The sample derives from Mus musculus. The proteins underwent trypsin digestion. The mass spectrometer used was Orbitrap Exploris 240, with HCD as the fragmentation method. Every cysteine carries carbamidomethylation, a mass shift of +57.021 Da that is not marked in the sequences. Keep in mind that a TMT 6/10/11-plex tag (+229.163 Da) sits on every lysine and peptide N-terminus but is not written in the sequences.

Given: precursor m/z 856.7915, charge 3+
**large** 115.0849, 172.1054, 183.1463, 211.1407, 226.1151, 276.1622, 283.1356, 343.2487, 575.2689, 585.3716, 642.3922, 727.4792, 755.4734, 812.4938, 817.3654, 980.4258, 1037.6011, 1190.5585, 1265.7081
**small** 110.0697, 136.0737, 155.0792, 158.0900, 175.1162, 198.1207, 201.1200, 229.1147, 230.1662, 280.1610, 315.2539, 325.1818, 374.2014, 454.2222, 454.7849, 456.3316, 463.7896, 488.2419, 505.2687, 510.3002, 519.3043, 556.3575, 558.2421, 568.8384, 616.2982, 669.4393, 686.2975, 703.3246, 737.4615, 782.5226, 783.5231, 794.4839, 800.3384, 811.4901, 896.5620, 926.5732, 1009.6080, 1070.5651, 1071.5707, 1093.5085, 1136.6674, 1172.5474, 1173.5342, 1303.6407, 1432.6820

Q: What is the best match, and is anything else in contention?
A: ILEGLGPQVELPLYNQPSDTR (confident, 99%)

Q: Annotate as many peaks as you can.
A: 136.0737 -> imm. Y, 155.0792 -> internal-GP, 158.0900 -> y1-NH3, 175.1162 -> y1, 183.1463 -> internal-LP-CO, 198.1207 -> internal-PQ-CO, 201.1200 -> internal-VE-CO, 211.1407 -> internal-LP, 226.1151 -> internal-PQ, 229.1147 -> internal-VE, 230.1662 -> whole tag, 276.1622 -> y2, 283.1356 -> internal-GPQ, 315.2539 -> a1, 325.1818 -> internal-PQV, 343.2487 -> b1, 374.2014 -> internal-PLY, 454.2222 -> internal-PQVE, 456.3316 -> b2, 488.2419 -> internal-PLYN, 558.2421 -> y5-NH3, 575.2689 -> y5, 585.3716 -> b3, 616.2982 -> internal-PLYNQ, 642.3922 -> b4, 686.2975 -> y6-NH3, 703.3246 -> y6, 727.4792 -> a5, 737.4615 -> b5-H2O, 755.4734 -> b5, 794.4839 -> b6-H2O, 800.3384 -> y7-NH3, 812.4938 -> b6, 817.3654 -> y7, 980.4258 -> y8, 1009.6080 -> a8, 1037.6011 -> b8, 1093.5085 -> y9, 1136.6674 -> b9, 1172.5474 -> y10-H2O, 1173.5342 -> y10-NH3, 1190.5585 -> y10, 1265.7081 -> b10, 1303.6407 -> y11, 1432.6820 -> y12

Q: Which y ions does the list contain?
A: y1, y2, y5, y6, y7, y8, y9, y10, y11 and y12.